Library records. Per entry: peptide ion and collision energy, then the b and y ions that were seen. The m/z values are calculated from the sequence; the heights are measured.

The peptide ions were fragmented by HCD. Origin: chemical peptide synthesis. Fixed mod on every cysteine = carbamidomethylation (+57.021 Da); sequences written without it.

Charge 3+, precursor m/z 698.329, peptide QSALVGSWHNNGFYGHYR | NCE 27
175.119 5 y1
216.098 12 b2
287.135 10 b3
338.182 5 y2
400.219 5 b4
450.212 2 y7^2+
475.241 3 y3
499.287 2 b5
532.263 14 y4
564.255 3 y9^2+
632.784 21 y10^2+
695.326 17 y5
725.824 7 y11^2+
769.340 7 y12^2+
797.850 100 y13^2+
842.394 4 y6
847.385 64 y14^2+
899.416 9 y7
903.927 21 y15^2+
939.445 24 y16^2+
982.961 10 y17^2+
1013.459 9 y8
1127.502 18 y9
1264.561 4 y10

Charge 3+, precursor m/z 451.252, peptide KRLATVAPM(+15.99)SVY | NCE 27
182.081 100 y1
281.150 3 y2
285.203 1 b2
335.224 1 b6^2+
370.742 23 b7^2+
419.269 19 b8^2+
469.325 1 b4
492.787 40 b9^2+
536.303 54 b10^2+
570.372 2 b5
585.837 20 b11^2+
612.270 1 y5
669.441 8 b6
740.478 50 b7
837.531 2 b8
984.566 1 b9
1071.598 1 b10

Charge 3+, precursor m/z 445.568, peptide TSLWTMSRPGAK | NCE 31
147.113 18 y1
189.087 38 b2
218.150 2 y2
275.171 2 y3
302.171 1 b3
308.182 2 y6^2+
372.224 18 y4
373.703 11 y7^2+
424.226 43 y8^2+
488.250 4 b4
517.266 65 y9^2+
528.325 10 y5
573.808 19 y10^2+
615.357 41 y6
617.324 11 y11^2+
746.398 54 y7
847.445 100 y8
1033.525 16 y9

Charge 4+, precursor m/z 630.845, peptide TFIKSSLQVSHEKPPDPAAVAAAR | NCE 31
175.119 8 y1
249.123 40 b2
317.193 8 y3
362.207 6 b3
363.716 34 y8^2+
388.230 29 y4
389.229 7 b7^2+
453.258 6 b8^2+
469.756 2 y10^2+
477.256 3 y14^3+
487.299 24 y5
502.792 2 b9^2+
518.283 30 y11^2+
528.291 10 b14^3+
539.290 2 y16^3+
558.336 47 y6
577.334 2 b5
582.330 6 y12^2+
598.984 62 b16^3+
614.838 2 b11^2+
629.373 17 y7
631.335 81 b17^3+
646.852 3 y13^2+
655.014 12 b18^3+
677.692 11 y20^3+
678.693 15 b19^3+
679.359 13 b12^2+
715.381 10 y14^2+
720.390 13 y21^3+
726.426 100 y8
743.407 9 b13^2+
758.085 11 y22^3+
758.897 8 y15^2+
777.451 4 b7
791.933 5 b14^2+
808.431 4 y16^2+
841.453 5 y9
872.460 4 y17^2+
897.973 15 b16^2+
905.509 7 b8
938.505 6 y10
1016.035 4 y20^2+
1017.536 3 b19^2+
1035.558 15 y11
1091.609 2 b10

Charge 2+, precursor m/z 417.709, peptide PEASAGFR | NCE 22
175.119 8 y1
227.103 54 b2
298.140 19 b3
379.209 14 y3
450.246 9 y4
537.278 30 y5
608.315 100 y6
737.358 48 y7

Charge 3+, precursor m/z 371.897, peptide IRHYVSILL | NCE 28
132.102 100 y1
245.186 9 y2
285.661 13 b4^2+
335.195 26 b5^2+
378.711 67 b6^2+
407.251 14 b3
435.253 12 b7^2+
570.315 18 b4
669.383 15 b5
756.415 84 b6
869.499 45 b7

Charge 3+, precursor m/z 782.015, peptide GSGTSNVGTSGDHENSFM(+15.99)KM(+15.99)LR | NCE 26
303.130 5 b4
390.162 5 b5
603.273 15 b7
662.810 13 y10^2+
792.351 13 y13^2+
842.875 5 y14^2+
871.385 100 y15^2+
920.919 35 y16^2+
977.941 26 y17^2+
1021.457 34 y18^2+